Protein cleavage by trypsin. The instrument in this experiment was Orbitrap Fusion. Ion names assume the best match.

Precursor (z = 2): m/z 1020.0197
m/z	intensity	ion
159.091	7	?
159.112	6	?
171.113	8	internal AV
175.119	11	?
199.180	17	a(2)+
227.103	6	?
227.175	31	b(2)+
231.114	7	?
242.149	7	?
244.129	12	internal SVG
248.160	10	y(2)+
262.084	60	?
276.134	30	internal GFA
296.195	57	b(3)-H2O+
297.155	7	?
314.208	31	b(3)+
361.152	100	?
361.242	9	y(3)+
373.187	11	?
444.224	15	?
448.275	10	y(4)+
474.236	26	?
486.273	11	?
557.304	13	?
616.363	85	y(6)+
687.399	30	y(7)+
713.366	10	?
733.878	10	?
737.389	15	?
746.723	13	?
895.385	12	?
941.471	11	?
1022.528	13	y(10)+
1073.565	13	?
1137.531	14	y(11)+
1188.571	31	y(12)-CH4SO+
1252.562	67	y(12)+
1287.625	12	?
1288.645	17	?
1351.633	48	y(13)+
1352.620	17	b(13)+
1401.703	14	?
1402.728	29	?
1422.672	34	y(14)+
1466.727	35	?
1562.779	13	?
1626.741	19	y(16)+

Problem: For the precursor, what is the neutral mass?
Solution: That works out to 2038.025 Da: (m/z − 1.00728) × 2.

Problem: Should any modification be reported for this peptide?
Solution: Yes, namely oxidation on M13.

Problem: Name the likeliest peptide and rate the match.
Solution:
1. LLSVGFAVDDSTM[+15.9949]APASLTK, secure

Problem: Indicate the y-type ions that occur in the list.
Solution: y2, y3, y4, y6, y7, y10, y11, y12, y13, y14 and y16.

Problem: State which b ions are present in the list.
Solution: b2, b3 and b13.

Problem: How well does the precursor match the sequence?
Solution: The error is -2.2 ppm relative to the theoretical m/z of 1020.0219.

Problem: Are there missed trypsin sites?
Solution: None were missed.